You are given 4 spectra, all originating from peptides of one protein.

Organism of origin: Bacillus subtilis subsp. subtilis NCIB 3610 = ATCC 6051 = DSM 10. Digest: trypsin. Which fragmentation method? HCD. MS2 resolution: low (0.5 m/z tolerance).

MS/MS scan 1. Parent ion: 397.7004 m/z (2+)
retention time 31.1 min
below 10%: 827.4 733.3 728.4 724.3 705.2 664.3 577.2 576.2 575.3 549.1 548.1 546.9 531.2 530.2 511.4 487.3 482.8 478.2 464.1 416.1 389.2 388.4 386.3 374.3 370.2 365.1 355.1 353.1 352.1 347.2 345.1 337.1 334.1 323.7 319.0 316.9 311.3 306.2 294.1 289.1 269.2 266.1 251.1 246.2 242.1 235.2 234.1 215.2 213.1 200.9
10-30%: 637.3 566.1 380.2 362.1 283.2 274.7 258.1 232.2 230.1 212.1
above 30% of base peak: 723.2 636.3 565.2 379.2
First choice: ASAWFGR
Conf.: very strong
Peak labels: 212.1 (b3-H2O) | 230.1 (b3) | 232.2 (y2) | 283.2 (y4²⁺) | 362.1 (y3-NH3 or y6²⁺) | 379.2 (y3) | 380.2 (y3 isotope) | 416.1 (b4) | 565.2 (y4) | 566.1 (y4 isotope) | 636.3 (y5) | 637.3 (y5 isotope) | 723.2 (y6) | 724.3 (y6 isotope)

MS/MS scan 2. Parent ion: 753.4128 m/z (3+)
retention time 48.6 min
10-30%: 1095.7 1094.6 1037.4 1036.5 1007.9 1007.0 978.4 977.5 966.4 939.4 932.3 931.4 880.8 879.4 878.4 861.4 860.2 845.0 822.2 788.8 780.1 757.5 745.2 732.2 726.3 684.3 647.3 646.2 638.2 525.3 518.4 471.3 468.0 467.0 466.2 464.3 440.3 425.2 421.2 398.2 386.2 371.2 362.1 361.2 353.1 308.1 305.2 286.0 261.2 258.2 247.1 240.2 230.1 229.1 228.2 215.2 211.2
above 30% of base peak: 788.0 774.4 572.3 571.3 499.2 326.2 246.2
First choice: KGSLLFVDAYQSAGHIPIDVK
Conf.: very strong
Peak labels: 246.2 (y2) | 361.2 (y3) | 386.2 (b4) | 499.2 (b5) | 571.3 (y5) | 572.3 (y5 isotope) | 646.2 (b6) | 647.3 (b6 isotope) | 684.3 (y6) | 757.5 (y14²⁺) | 788.0 (b15²⁺) | 878.4 (y8) | 879.4 (y8 isotope) | 880.8 (y16²⁺) | 931.4 (b9) | 932.3 (b9 isotope) | 1007.0 (b19²⁺) | 1036.5 (y10) | 1037.4 (y10 isotope)

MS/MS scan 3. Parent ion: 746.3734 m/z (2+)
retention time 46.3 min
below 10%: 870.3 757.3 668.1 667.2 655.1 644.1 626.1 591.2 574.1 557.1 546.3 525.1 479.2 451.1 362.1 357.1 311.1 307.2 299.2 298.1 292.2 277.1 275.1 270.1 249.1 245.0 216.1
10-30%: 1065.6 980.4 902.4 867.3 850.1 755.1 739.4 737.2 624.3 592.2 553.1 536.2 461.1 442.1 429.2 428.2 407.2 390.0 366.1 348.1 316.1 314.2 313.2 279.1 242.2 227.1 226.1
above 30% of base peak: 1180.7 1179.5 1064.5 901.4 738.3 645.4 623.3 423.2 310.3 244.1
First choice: AIQDYYDSLLYK
Conf.: very strong
Peak labels: 292.2 (y2-H2O) | 310.3 (y2) | 313.2 (b3) | 423.2 (y3) | 428.2 (b4) | 451.1 (y7²⁺) | 536.2 (y4) | 574.1 (b5-NH3) | 591.2 (b5) | 623.3 (y5) | 624.3 (y5 isotope) | 645.4 (y10-H2O²⁺) | 738.3 (y6) | 739.4 (y6 isotope) | 901.4 (y7) | 902.4 (y7 isotope) | 1064.5 (y8) | 1065.6 (y8 isotope) | 1179.5 (y9) | 1180.7 (y9 isotope)

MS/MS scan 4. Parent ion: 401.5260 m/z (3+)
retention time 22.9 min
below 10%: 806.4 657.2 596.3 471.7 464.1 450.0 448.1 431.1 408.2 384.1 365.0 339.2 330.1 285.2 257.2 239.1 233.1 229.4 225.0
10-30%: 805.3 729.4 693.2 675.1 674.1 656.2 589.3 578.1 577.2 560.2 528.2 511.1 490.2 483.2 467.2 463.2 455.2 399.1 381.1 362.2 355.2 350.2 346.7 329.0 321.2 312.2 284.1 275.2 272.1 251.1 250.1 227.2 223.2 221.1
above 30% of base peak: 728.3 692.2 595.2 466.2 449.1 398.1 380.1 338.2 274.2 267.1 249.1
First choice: MEHLPEQYR
Conf.: very strong
Peak labels: 233.1 (a2) | 338.2 (y2) | 346.7 (y5²⁺) | 398.1 (b3) | 399.1 (b3 isotope) | 448.1 (y3-H2O) | 449.1 (y3-NH3) | 450.0 (y3-NH3 isotope) | 466.2 (y3) | 467.2 (y3 isotope) | 471.7 (y7²⁺) | 511.1 (b4) | 595.2 (y4) | 596.3 (y4 isotope) | 692.2 (y5) | 693.2 (y5 isotope) | 805.3 (y6) | 806.4 (y6 isotope)

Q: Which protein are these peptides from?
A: Uncharacterized aminotransferase YcbU (ycbU, P42253).

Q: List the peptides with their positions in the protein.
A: MEHLPEQYR (1-9), AIQDYYDSLLYK (36-47), KGSLLFVDAYQSAGHIPIDVK (174-194), ASAWFGR (232-238).

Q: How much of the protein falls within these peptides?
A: The covered part amounts to 49 of 370 residues (13%).